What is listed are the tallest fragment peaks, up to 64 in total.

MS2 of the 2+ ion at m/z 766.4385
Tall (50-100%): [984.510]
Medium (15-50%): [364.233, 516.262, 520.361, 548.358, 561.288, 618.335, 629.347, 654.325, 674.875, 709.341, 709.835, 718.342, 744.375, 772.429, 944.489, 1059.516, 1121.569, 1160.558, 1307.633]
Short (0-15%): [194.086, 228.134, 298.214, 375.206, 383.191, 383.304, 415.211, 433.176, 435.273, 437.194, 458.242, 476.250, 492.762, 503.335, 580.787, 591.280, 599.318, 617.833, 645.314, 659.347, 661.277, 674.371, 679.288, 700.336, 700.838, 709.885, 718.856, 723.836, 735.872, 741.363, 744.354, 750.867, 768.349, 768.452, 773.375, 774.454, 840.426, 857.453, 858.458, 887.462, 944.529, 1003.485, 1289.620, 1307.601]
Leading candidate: IAILHPDLGLGGAER
Certainty: uncertain
Other possibilities: IAILHPDLGIGGAER - uncertain
Mass alone cannot separate the I and L versions.
Labelled peaks (top candidate):
228.134: internal GLG
298.214: b3
364.233: internal ILH
375.206: y3
383.191: internal PDLG
435.273: internal AILH
492.762: y10^2
520.361: a5
548.358: b5
561.288: y11^2
617.833: y12^2
659.347: y7
674.371: y13^2
709.885: y14^2
772.429: y8
887.462: y9
984.510: y10
1121.569: y11

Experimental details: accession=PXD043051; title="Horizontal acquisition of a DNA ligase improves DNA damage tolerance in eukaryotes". Species of origin: Adineta vaga. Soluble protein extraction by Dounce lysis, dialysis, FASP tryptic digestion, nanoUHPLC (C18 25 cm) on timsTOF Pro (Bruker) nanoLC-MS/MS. Digested with trypsin. Data acquired on timsTOF Pro.